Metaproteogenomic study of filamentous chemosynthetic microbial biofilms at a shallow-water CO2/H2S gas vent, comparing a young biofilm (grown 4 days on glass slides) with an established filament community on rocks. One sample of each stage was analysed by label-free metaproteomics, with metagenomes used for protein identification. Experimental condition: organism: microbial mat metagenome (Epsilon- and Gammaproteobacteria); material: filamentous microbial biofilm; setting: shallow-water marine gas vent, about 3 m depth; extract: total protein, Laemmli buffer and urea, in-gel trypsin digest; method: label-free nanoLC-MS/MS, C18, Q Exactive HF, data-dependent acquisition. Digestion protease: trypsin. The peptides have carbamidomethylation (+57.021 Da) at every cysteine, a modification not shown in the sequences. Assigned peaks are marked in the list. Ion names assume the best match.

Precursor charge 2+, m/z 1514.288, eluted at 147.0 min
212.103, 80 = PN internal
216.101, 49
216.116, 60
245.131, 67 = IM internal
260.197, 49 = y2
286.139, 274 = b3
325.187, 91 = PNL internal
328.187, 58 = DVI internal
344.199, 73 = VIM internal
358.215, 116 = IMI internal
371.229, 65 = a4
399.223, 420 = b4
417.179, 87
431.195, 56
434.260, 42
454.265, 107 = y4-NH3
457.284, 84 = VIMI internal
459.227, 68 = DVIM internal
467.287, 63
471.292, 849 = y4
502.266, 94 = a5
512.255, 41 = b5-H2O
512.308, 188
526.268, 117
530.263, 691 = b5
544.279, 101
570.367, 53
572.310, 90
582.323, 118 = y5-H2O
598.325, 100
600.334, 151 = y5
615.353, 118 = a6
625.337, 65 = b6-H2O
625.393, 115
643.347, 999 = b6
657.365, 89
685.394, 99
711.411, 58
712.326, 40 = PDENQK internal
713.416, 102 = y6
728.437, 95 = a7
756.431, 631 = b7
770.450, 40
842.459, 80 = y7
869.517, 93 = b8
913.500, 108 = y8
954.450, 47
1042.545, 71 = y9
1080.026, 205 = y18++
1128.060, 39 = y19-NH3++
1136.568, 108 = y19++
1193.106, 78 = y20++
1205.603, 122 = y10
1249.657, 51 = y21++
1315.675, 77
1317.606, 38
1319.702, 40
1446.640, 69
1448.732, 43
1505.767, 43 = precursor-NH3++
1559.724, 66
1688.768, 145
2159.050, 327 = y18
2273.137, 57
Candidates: {"ADVIMILLPDENQKEIYEAEIEPNLK": "firm, 99%"}
Modifications: none | Cleavages seen: 14 of 25